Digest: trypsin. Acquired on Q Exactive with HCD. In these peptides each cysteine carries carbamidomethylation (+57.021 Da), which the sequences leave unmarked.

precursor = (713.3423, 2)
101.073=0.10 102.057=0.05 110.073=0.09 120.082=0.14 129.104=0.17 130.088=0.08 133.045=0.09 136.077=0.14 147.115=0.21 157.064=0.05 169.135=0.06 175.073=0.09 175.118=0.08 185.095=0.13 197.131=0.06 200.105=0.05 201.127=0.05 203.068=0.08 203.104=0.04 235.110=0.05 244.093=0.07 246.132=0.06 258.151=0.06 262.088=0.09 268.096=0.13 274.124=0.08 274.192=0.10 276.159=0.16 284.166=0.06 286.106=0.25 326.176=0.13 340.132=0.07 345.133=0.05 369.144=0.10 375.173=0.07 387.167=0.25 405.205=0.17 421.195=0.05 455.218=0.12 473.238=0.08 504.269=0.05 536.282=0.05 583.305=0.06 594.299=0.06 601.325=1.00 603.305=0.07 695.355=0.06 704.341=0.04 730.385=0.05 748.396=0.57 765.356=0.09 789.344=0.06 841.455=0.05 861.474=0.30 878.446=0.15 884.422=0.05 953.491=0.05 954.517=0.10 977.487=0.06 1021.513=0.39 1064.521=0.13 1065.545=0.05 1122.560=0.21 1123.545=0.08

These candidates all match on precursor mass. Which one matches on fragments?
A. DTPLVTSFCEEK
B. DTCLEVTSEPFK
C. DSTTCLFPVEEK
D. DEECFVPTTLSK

DSTTCLFPVEEK, candidate C.

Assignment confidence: 99%
Matched peaks: 102.057 = imm E | 120.082 = imm F | 129.104 = y1-18 | 130.088 = y1-17 | 133.045 = imm C(cam) | 147.115 = y1 | 169.135 = int. PV-28 | 175.073 = a2 | 185.095 = int. TT-18 | 197.131 = int. PV | 203.068 = b2 | 203.104 = int. TT | 246.132 = int. CL-28 | 258.151 = y2-18 | 262.088 = int. TC | 274.124 = int. CL | 276.159 = y2 | 286.106 = b3-18 | 326.176 = int. PVE | 375.173 = int. TCL | 405.205 = y3 | 421.195 = int. CLF | 455.218 = int. PVEE | 504.269 = y4 | 583.305 = y5-18 | 601.325 = y5 | 603.305 = y10-18^2+ | 704.341 = p-18^2+ | 730.385 = y6-18 | 748.396 = y6 | 861.474 = y7 | 1021.513 = y8 | 1122.560 = y9